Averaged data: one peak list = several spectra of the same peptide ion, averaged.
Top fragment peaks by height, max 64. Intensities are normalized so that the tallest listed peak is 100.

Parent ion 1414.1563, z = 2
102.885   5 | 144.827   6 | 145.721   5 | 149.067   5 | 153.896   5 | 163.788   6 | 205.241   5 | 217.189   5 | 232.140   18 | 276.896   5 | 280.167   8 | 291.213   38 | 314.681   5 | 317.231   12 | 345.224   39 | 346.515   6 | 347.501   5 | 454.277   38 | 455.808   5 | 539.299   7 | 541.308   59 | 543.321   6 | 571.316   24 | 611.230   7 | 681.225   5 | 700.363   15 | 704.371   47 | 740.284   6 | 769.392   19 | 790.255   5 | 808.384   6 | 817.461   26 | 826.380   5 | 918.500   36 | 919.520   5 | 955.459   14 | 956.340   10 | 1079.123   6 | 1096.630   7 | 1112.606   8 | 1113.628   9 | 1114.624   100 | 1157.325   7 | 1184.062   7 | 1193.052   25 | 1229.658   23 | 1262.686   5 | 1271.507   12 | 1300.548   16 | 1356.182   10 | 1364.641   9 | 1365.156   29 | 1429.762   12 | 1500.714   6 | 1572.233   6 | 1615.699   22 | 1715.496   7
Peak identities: [(291.213, "y1"), (454.277, "y2"), (541.308, "y3"), (704.371, "y4"), (817.461, "y5"), (918.500, "y6"), (1114.624, "y8"), (1229.658, "y9"), (1429.762, "y11"), (232.140, "b1"), (345.224, "b2"), (571.316, "b4"), (700.363, "b5"), (1193.052, "y20-H3PO4²⁺"), (769.392, "b6-H3PO4"), (1300.548, "b11-H3PO4"), (1615.699, "b14-H3PO4"), (317.231, "a2"), (543.321, "a4"), (1365.156, "parent-H3PO4²⁺")]
Best match: (itraq4)-SLPEES(ph)GEETDTVDPVTLYSYK(itraq4)
Confidence: 98%
PTMs: an iTRAQ 4-plex tag on the N-terminus, phosphorylation on S6 and an iTRAQ 4-plex tag on K22 | Intensity explained: 71% | Residues whose order the peaks leave open: P3-E4, S6-D11, T12-V13, P15-V16

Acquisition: The sample comes from Mus musculus. Frag. method: HCD.